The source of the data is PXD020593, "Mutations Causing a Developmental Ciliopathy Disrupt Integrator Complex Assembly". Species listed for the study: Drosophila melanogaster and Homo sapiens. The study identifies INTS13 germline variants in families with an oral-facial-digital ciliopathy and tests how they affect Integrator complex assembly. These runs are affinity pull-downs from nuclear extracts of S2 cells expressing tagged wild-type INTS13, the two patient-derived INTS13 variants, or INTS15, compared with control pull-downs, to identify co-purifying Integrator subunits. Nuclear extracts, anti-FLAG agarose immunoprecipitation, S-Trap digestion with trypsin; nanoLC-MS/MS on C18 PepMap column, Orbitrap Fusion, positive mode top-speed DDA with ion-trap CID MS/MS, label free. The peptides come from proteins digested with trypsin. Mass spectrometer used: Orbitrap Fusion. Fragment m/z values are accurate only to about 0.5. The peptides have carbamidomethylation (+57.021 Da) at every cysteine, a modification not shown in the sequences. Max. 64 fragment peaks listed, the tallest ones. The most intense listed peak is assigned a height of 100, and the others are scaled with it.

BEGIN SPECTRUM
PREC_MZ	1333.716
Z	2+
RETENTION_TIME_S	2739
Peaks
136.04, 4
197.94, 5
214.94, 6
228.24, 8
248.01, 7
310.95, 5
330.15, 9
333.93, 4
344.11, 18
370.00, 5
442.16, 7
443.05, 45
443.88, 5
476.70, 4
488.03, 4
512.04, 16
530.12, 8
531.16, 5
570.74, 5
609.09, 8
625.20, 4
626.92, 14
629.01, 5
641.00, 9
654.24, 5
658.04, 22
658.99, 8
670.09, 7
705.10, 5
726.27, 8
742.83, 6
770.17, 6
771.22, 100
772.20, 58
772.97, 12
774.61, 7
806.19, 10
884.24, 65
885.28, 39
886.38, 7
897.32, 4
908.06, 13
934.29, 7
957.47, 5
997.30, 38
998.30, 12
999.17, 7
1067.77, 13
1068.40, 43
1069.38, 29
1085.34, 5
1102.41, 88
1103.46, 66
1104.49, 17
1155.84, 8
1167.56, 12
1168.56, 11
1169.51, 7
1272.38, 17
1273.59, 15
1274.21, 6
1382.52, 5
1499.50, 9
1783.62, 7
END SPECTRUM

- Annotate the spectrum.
  248.01 y2+ +TK
705.10 y6+
806.19 y7+ +T
934.29 y9+ +GA
1102.41 y11+ +PA
1272.38 y13+ +GI
1499.50 y15+ +VQ
214.94 b2+ +[+42.0106]-AT
443.05 b4+ +EV
530.12 b5+ +S
658.04 b6+ +Q
771.22 b7+ +L
884.24 b8+ +L
997.30 b9+ +L
1068.40 b10+ +A
1167.56 b11+ +V
1085.34 y11-NH3+
1382.52 y14-H2O+
197.94 b2-NH3+
512.04 b5-H2O+
641.00 b6-NH3+
344.11 b3+ or y3-NH3+
443.88 b4+ M+1
658.99 b6+ M+1
772.20 b7+ M+1
885.28 b8+ M+1
998.30 b9+ M+1
1069.38 b10+ M+1
1103.46 y11+ M+1
1168.56 b11+ M+1

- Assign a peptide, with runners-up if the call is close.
  [+42.0106]-ATEVSQLLLAVVQGIPAGATNDDLTK
How sure: 99%